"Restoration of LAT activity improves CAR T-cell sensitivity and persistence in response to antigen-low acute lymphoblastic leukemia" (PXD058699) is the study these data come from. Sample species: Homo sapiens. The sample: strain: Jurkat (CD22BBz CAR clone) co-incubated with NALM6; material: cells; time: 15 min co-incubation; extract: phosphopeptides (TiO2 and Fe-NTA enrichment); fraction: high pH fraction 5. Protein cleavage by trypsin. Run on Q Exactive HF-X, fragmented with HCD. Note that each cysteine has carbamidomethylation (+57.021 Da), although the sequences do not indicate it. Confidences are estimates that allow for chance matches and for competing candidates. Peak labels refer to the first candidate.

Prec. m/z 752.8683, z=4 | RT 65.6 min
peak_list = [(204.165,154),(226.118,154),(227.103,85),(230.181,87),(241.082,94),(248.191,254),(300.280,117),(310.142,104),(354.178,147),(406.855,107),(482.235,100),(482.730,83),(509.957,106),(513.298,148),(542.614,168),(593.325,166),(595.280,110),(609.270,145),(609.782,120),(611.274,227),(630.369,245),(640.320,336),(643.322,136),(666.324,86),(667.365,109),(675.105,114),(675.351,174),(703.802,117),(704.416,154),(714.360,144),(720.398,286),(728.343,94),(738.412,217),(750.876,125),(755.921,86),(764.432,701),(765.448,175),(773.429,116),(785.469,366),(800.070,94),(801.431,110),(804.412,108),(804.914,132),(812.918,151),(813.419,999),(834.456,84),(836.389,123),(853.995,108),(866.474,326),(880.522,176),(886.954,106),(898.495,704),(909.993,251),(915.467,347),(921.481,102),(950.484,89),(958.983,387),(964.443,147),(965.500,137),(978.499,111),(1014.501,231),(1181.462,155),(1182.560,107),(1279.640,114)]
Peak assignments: 248.191 y2, 801.431 y9, 898.495 y10, 714.360 y14 2+, 813.419 y16 2+, 542.614 y16 3+, 886.954 y17 2+, 915.467 y18 2+, 958.983 y19 2+, 800.070 y24 3+, 204.165 b2, 482.235 b4, 611.274 b5, 836.389 b8, 964.443 b9, 482.730 b9 2+, 230.181 y2-H2O, 764.432 y16-H3PO4 2+, 804.412 y16-H2O 2+, 804.914 y16-NH3 2+, 909.993 y19-H3PO4 2+, 1014.501 y20-NH3 2+, 513.298 b5-H3PO4, 667.365 b7-H3PO4, 738.412 b8-H3PO4, 866.474 b9-H3PO4, 609.782 b12-H2O 2+, 643.322 b13-H3PO4 2+, 226.118 int. PGA, 227.103 int. PE, 354.178 int. PGAQ, 728.343 int. PTLSR[Label:13C(6)]S[Phospho]
ID: AK[Label:2H(4)]T[Phospho]PEPGAQQSGFPTLSR[Label:13C(6)]S[Phospho]PPGPAGSSPK[Label:2H(4)] (0.60); else AK[Label:2H(4)]T[Phospho]PEPGAQQSGFPTLS[Phospho]R[Label:13C(6)]SPPGPAGSSPK[Label:2H(4)] (0.30); else AK[Label:2H(4)]T[Phospho]PEPGAQQSGFPT[Phospho]LSR[Label:13C(6)]SPPGPAGSSPK[Label:2H(4)] (0.05)
The site of the modification is ambiguous.
Organism: Homo sapiens
Neutral mass: 3007.444 Da